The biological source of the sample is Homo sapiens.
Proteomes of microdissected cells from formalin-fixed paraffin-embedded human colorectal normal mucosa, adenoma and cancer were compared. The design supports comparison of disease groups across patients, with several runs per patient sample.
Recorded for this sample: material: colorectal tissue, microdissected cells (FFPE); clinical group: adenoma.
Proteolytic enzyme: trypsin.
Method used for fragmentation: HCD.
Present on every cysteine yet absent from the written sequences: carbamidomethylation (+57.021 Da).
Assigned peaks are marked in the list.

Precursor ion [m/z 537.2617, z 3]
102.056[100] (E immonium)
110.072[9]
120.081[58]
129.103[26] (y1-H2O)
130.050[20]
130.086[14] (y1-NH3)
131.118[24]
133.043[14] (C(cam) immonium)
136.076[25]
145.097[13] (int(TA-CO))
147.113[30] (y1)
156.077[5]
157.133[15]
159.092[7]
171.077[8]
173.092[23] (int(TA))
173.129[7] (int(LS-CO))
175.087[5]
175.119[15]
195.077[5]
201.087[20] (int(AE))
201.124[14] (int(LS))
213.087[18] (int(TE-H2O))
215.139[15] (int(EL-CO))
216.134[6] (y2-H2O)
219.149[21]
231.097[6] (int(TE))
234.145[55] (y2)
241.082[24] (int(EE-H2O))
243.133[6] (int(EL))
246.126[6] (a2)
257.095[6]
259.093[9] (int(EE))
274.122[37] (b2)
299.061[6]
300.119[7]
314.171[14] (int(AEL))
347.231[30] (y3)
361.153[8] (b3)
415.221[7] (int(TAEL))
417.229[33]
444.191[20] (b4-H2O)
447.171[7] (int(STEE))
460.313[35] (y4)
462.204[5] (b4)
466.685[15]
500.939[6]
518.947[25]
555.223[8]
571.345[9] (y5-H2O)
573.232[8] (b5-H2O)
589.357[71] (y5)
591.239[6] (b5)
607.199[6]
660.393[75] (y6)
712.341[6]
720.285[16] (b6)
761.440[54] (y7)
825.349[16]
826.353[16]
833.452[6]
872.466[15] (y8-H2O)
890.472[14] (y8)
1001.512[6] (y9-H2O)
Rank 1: LCSTEEETAELLSK - 0.99
Modified residues: only the fixed ones
From protein: Inositol polyphosphate 1-phosphatase (INPP1, P49441)
Measured neutral mass: 1608.763 Da